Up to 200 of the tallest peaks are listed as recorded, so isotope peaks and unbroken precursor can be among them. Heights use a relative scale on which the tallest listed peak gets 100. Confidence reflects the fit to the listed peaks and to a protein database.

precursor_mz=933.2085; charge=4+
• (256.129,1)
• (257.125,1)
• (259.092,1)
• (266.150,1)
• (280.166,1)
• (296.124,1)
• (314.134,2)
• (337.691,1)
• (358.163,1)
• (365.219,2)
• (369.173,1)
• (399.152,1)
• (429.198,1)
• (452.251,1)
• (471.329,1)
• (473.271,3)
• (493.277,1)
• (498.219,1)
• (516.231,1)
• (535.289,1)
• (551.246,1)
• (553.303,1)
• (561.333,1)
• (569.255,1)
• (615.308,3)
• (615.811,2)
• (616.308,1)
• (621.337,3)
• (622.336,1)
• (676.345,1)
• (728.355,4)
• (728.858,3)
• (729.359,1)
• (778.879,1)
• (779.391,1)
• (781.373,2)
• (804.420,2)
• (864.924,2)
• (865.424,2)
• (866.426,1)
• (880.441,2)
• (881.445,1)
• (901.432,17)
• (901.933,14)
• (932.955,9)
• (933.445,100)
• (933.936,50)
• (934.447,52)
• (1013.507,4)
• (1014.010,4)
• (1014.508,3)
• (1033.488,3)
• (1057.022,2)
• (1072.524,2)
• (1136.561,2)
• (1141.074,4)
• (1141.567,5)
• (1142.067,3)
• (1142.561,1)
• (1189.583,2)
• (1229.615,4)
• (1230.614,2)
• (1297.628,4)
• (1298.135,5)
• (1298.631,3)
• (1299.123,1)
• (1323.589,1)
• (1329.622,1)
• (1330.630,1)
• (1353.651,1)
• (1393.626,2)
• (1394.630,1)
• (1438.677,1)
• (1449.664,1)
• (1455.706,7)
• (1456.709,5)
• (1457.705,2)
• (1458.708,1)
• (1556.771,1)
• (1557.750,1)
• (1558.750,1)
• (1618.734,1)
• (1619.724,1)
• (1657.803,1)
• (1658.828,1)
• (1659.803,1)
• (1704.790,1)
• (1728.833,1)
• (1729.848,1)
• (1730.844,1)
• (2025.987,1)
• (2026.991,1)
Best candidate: VEEASPPAVQQPTDPASPTVATTPEPVGGDAGDKNATK (90%)
Mods: none; Elemental formula: C158H253N43O61; Calculated mass: 3728.8017 Da; Precursor mass error: +0.9 ppm; Share of listed intensity explained: 36%; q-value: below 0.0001; Measured neutral mass: 3728.805 Da
Peak assignments: 256.129 int. ASP, 257.125 int. QQ, 259.092 int. EE, 266.150 int. PPA, 296.124 int. PTD-H2O, 314.134 int. PTD, 358.163 b3+, 365.219 int. PPAV, 429.198 b4+, 493.277 int. PPAVQ, 498.219 b5-H2O+, 516.231 b5+, 561.333 y5+, 569.255 int. PTDPAS, 615.308 y13++, 615.811 y13++ M+1, 616.308 y13++ M+2, 621.337 int. PPAVQQ, 622.336 int. PPAVQQ M+1, 728.355 y15++, 728.858 y15++ M+1, 729.359 y15++ M+2, 778.879 y16++, 781.373 b8+, 804.420 y8+, 864.924 y18++, 865.424 y27+++, 880.441 b9+, 881.445 b9+ M+1, 901.432 y9-H2O+, 1013.507 y21++, 1014.010 y21++ M+1, 1014.508 y21++ M+2, 1033.488 y11+, 1057.022 y22++, 1136.561 b11+, 1141.074 y24++, 1141.567 y24++ M+1, 1142.067 y24++ M+2, 1142.561 y24++ M+3, 1189.583 y25-H2O++, 1229.615 y13+, 1230.614 y13+ M+1, 1297.628 y27++, 1298.135 y27++ M+1, 1298.631 y27++ M+2, 1299.123 y27++ M+3, 1438.677 y15-NH3+, 1449.664 b14+, 1455.706 y15+, 1456.709 y15+ M+1, 1457.705 y15+ M+2, 1458.708 y15+ M+3, 1556.771 y16+, 1657.803 y17+, 1704.790 b17+, 1728.833 y18+, 1729.848 y18+ M+1, 1730.844 y18+ M+2, 2025.987 y21+, 2026.991 y21+ M+1

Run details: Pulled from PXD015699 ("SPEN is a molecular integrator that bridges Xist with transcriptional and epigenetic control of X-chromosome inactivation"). The sample comes from Mus musculus. The sample: material: nuclear extract; extract: GFP-trap immunoprecipitate. The protease here was trypsin. Data were collected with HCD fragmentation on Q Exactive HF-X.